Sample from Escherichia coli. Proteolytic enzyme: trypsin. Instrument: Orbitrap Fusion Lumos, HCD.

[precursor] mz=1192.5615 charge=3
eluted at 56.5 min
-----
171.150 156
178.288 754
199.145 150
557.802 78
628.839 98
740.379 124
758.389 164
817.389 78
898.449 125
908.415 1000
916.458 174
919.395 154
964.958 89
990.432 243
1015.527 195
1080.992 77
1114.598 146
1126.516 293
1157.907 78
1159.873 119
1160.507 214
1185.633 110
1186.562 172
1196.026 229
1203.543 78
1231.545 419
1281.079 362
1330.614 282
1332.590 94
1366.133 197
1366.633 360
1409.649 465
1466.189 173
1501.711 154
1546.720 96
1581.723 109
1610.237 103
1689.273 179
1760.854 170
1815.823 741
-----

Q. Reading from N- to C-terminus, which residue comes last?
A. K (lysine).

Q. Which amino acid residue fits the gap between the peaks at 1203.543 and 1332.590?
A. Spacing 129.047 -> glutamate (E), residue mass 129.043.

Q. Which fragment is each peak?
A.
919.395: y7
990.432: y8 +A
1203.543: y10 +NV
1332.590: y11 +E
1546.720: y13 +TL
1815.823: y16 +PGD
908.415: y16^2
964.958: y17^2 +L
1160.507: y20^2 +C[Carbamidomethyl]C[Carbamidomethyl]A
1196.026: y21^2 +A
1231.545: y22^2 +A
1281.079: y23^2 +V
1330.614: y24^2 +V
1366.133: y25^2 +A
1409.649: y26^2 +S
1466.189: y27^2 +L
1501.711: y28^2 +A
1581.723: y29^2 +C[Carbamidomethyl]
1610.237: y30^2 +G
1689.273: y32^2 +GT
1126.516: y32^3
199.145: b2 +VV
758.389: b8
916.458: b10 +SA
1015.527: b11 +V
1114.598: b12 +V
1185.633: b13 +A
1760.854: b18
740.379: b8-H2O
898.449: b10-H2O
171.150: a2
1186.562: precursor-H2O^3
1366.633: y25^2 iso1

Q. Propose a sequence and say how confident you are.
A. VVGTGC[Carbamidomethyl]ALSAVVAAC[Carbamidomethyl]C[Carbamidomethyl]ALPGDTLENVASAC[Carbamidomethyl]HWMK
Confidence: 99%